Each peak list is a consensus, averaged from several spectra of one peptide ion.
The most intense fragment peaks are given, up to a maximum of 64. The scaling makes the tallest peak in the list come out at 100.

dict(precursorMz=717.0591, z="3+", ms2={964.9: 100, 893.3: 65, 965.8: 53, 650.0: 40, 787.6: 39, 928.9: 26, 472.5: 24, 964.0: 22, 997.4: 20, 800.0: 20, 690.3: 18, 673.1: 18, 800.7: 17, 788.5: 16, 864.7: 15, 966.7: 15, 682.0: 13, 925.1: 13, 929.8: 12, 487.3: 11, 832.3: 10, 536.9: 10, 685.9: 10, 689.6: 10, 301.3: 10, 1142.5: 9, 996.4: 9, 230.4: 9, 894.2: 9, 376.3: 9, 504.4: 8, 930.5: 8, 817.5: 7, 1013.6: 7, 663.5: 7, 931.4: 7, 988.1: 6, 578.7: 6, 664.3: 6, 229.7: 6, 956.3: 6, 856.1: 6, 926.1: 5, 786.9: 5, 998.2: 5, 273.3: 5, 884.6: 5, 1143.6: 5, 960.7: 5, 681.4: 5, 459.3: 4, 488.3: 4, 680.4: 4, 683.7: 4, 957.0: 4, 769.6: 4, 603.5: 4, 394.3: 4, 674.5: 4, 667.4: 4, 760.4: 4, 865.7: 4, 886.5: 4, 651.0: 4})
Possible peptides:
- [+229.1629]-AWWSGLM[+15.9949]ERPSVQK[+229.1629] (0.99)
Monoisotopic mass: 2148.1556 Da
Explained intensity: 27%
Protein's organism: Zea mays
Residues whose order the peaks leave open: W3-S4
Annotated peaks: 273.3 a1 | 301.3 b1 | 376.3 y1 | 394.3 y5^2 | 459.3 a2 | 472.5 y6^2 | 487.3 b2 | 488.3 b2 13C | 504.4 y2 | 536.9 y7^2 | 603.5 y3 | 682.0 b9^2 | 690.3 y4 | 760.4 b4 | 787.6 y5 | 788.5 y5 13C | 817.5 b5 | 832.3 y12^2 | 925.1 y13^2 | 930.5 b6

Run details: The sample under study is from Zea mays. How were the ions fragmented? By CID. Fragment m/z values are accurate only to about 0.5.